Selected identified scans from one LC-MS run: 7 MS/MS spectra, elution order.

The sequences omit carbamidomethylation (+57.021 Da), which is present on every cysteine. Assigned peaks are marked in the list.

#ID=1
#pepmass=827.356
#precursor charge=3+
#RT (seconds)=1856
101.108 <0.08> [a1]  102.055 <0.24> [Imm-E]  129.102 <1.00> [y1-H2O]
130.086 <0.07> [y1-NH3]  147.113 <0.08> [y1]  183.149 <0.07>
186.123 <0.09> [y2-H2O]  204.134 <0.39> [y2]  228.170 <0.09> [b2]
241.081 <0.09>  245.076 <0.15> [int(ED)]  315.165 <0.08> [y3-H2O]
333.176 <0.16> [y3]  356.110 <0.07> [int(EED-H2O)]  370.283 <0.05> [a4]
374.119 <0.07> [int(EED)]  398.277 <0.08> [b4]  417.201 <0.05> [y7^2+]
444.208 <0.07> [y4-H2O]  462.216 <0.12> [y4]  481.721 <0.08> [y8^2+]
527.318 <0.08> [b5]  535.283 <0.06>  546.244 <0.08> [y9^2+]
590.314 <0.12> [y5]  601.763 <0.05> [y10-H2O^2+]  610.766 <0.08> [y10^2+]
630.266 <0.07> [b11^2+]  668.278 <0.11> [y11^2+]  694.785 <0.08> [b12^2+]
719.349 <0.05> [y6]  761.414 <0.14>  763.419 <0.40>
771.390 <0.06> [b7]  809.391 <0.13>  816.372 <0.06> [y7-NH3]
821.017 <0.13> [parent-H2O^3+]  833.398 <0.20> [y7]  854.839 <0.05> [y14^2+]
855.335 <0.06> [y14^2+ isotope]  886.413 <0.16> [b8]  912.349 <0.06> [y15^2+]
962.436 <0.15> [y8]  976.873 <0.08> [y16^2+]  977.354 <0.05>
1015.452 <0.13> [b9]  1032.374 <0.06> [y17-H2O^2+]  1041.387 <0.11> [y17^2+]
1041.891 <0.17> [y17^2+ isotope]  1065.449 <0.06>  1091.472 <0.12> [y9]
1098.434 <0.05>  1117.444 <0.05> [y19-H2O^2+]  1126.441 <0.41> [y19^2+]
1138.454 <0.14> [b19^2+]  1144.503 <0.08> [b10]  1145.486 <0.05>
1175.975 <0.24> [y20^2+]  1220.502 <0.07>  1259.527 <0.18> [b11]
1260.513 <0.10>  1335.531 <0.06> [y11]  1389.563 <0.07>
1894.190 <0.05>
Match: KVGIEEDDEEDEEENEKEEGK with an M+1 precursor (near certain)

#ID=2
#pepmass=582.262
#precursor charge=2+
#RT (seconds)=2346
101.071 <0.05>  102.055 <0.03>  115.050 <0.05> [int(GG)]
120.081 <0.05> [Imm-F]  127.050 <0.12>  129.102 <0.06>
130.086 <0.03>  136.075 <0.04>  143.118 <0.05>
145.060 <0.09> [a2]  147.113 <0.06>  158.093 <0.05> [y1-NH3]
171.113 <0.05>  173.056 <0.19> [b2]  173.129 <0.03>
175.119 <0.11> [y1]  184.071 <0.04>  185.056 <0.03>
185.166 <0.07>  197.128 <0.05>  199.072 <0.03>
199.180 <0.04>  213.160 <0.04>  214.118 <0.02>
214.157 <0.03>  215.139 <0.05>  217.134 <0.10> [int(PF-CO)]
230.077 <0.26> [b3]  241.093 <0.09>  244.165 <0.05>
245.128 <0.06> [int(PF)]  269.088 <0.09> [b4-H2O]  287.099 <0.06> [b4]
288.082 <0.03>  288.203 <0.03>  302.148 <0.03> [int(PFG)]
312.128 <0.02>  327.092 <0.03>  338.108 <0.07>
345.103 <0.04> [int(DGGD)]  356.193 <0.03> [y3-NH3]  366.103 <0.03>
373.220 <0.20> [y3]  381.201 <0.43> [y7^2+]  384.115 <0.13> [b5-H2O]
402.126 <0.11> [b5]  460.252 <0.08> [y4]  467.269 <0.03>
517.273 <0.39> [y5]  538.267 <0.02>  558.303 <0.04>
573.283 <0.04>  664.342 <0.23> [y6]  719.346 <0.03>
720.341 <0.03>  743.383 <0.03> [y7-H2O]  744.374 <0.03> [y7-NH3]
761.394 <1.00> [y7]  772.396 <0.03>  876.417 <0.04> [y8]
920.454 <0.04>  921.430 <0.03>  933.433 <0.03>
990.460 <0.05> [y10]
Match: GDGGDPFGSPTR with an M+1 precursor (near certain)
Source protein: Xylose isomerase (AXG93_4697s1180, A0A176VQA8)
Residues: 113-124
Protein's organism: Marchantia polymorpha

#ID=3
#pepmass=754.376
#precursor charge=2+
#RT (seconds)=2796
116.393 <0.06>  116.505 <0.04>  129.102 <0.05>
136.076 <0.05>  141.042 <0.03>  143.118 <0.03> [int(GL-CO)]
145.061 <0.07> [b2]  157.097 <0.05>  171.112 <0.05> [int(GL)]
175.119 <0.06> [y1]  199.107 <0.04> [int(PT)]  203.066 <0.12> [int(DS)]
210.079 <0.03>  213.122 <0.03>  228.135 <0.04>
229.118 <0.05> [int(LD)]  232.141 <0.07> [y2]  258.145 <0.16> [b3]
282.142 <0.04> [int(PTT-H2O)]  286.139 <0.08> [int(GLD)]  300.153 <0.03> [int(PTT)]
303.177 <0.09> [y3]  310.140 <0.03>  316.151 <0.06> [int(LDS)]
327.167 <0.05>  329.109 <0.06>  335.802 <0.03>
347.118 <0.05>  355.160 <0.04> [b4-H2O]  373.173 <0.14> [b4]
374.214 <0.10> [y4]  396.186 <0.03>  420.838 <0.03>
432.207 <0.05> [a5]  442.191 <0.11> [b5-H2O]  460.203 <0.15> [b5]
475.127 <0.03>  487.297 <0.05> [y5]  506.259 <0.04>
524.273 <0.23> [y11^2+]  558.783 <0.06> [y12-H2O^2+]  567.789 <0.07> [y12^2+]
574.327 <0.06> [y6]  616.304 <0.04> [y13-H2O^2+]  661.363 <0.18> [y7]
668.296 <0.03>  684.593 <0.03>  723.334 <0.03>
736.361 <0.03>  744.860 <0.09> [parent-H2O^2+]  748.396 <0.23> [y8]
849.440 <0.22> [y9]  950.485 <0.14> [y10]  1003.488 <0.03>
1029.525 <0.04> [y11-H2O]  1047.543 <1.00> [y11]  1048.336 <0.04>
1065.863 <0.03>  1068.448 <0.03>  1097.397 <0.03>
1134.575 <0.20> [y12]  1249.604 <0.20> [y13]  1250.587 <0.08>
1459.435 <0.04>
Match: SGLDSPTTSSSLAAGR with an M+1 precursor (near certain)

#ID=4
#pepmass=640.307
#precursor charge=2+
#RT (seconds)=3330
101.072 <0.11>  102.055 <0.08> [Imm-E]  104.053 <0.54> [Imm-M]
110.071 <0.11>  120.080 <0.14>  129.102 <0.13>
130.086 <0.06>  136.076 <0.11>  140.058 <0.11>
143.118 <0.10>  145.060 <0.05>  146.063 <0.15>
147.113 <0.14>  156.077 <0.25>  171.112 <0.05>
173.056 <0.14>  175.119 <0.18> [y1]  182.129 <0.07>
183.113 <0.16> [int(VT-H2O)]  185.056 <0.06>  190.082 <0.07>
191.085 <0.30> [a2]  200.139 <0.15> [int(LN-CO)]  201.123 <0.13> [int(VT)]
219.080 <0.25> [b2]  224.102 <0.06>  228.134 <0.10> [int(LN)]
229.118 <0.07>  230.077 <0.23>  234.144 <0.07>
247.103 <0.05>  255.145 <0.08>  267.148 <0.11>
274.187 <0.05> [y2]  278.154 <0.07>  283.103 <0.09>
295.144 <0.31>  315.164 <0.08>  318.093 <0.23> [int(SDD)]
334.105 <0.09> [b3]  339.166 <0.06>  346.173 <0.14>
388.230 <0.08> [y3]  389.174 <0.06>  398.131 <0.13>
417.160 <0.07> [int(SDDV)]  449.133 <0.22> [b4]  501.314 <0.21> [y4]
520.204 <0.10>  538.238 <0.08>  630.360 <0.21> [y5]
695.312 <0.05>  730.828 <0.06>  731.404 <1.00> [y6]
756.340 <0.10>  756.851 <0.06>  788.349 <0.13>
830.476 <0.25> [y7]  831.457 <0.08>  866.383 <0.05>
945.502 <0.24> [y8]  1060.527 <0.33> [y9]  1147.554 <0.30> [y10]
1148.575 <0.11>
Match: MSDDVTELNVR with an M+1 precursor (near certain)

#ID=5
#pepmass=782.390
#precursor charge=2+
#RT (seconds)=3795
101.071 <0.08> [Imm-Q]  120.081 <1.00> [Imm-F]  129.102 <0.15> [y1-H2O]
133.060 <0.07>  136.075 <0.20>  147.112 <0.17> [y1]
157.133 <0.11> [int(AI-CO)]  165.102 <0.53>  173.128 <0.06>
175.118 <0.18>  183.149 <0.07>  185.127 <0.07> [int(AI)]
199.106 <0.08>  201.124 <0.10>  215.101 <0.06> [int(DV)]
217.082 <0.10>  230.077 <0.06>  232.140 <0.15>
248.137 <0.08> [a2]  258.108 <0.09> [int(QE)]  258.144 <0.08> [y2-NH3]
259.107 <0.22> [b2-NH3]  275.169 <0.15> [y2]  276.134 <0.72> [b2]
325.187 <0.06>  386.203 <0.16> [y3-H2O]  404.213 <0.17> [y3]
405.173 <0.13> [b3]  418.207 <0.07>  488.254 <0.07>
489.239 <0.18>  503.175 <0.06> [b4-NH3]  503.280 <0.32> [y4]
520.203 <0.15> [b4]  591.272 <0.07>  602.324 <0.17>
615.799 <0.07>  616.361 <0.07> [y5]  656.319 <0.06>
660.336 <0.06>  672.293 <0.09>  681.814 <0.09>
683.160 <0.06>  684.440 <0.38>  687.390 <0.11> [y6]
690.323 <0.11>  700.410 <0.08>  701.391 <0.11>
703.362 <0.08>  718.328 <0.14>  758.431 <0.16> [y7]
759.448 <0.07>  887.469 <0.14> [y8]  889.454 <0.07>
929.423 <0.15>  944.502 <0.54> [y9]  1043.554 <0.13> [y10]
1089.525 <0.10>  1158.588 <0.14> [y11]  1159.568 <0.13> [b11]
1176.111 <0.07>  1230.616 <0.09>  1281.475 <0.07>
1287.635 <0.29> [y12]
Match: FQEDVGEAAIVEQK with an M+1 precursor (near certain)
Source protein: Translation initiation factor IF-3 (AXG93_3857s1270, A0A176W3B0)
Residues: 248-261
Protein's organism: Marchantia polymorpha

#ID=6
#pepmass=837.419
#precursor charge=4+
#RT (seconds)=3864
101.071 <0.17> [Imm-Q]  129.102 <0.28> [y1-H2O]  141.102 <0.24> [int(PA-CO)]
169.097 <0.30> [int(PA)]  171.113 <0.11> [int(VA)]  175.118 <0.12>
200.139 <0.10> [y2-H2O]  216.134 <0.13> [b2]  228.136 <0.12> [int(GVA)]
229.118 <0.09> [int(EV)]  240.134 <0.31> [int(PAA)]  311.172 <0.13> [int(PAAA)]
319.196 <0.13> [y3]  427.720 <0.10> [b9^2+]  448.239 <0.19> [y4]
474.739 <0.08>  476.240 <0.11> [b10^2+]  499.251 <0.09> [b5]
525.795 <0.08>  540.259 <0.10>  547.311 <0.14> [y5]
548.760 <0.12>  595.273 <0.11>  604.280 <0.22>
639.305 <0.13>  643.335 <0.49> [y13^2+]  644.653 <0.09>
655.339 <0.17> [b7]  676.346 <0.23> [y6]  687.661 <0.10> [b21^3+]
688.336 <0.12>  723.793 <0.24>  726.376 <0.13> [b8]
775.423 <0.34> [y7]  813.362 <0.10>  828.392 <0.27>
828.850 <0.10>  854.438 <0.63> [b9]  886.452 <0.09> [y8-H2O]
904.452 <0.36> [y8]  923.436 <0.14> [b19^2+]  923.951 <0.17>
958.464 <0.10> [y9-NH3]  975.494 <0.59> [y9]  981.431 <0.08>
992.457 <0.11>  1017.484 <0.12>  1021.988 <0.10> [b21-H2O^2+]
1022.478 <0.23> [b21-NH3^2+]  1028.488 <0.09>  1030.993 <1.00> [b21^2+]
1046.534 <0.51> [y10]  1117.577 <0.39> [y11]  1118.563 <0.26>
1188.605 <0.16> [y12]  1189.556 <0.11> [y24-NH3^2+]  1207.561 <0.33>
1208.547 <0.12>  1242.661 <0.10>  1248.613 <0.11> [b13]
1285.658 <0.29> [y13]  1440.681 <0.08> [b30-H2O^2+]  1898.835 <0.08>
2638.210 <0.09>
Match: SKPADGVAQPPEAPKADADSQPAAAAEVEVETAK with an M+1 precursor (near certain)

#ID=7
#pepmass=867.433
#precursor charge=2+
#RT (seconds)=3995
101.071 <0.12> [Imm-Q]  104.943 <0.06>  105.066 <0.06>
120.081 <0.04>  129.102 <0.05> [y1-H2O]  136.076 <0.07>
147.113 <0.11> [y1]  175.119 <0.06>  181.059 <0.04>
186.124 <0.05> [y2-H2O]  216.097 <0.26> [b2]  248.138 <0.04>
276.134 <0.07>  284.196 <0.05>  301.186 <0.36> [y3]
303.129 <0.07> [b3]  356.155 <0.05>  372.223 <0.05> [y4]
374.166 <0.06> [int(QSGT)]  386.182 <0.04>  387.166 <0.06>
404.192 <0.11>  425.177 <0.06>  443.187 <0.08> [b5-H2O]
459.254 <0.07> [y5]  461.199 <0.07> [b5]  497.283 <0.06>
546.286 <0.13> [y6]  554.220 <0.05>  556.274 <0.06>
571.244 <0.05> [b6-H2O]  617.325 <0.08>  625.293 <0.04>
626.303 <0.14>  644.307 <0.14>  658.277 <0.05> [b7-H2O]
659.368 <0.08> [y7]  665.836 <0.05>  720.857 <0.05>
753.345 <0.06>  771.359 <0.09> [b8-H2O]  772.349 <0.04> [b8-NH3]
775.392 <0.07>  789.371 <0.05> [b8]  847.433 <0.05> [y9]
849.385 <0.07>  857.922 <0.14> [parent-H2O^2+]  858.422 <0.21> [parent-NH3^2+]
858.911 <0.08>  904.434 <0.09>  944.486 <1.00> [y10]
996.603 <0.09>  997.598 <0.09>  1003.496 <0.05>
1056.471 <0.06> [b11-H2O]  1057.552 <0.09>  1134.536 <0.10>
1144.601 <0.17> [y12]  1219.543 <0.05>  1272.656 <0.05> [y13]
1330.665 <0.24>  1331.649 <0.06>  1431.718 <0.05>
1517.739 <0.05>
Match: SQSGTQSLPGMLSSAPGK with an M+1 precursor (near certain)

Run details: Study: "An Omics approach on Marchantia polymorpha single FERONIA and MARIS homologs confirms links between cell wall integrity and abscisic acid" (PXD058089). organism=Marchantia polymorpha. The study compares Marchantia polymorpha knock-down mutants of the FERONIA homolog (Mpfer-1) and the MARIS homolog (Mpmri-1) with wild-type Tak-1 and Tak-2 by transcriptomics and proteomics. It asks how these cell wall integrity components regulate defense and abscisic acid responses. The digest was prepared with trypsin. Fragmentation: HCD; instrument: Q Exactive Plus.